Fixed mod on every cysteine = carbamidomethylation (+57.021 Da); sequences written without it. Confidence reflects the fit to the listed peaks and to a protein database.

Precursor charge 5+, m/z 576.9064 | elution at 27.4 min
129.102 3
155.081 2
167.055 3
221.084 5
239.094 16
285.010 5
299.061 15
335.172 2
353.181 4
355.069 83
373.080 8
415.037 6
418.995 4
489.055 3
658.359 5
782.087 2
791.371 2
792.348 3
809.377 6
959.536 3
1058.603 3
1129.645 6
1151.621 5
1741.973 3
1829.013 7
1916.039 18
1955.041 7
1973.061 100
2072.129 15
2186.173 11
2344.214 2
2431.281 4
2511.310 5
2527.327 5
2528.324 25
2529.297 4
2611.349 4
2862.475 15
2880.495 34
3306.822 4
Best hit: PGPTPSGTNVGSSGRSPSKAVAARAAGSTVR (0.90)
Modifications: none; Intensity explained: 59%; Bond coverage: 13 of 30; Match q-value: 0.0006; Order taken from the database: P1-G2, P3-T4, G7-T8, G14-K19, A22-R31
Peaks accounted for:
* 155.08 = b2
* 335.17 = b4-H2O
* 353.18 = b4
* 658.36 = y21 3+
* 782.09 = y25 3+
* 791.37 = b9-H2O
* 792.35 = b9-NH3
* 809.38 = b9
* 959.54 = y10
* 1058.60 = y11
* 1129.65 = y12
* 1741.97 = y18
* 1829.01 = y19
* 1916.04 = y20
* 1955.04 = y21-H2O
* 1973.06 = y21
* 2072.13 = y22
* 2186.17 = y23
* 2431.28 = y26
* 2511.31 = y27-NH3
* 2528.32 = y27
* 2611.35 = y28-H2O
* 2880.50 = precursor

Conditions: Biological source: Mus musculus. Peptidomics of mouse enteroendocrine cells (FACS-purified NeuroD1/YFP-positive cells), gastrointestinal tissue and primary intestinal culture supernatants to identify novel gut-derived peptides. Designs include regional comparison along the gut, basal versus forskolin/IBMX/glucose-stimulated secretion, and lean versus high fat diet-fed mice. Selected candidate peptides were then tested in vivo for effects on glucose tolerance. The protease here was trypsin. Source instrument: Q Exactive.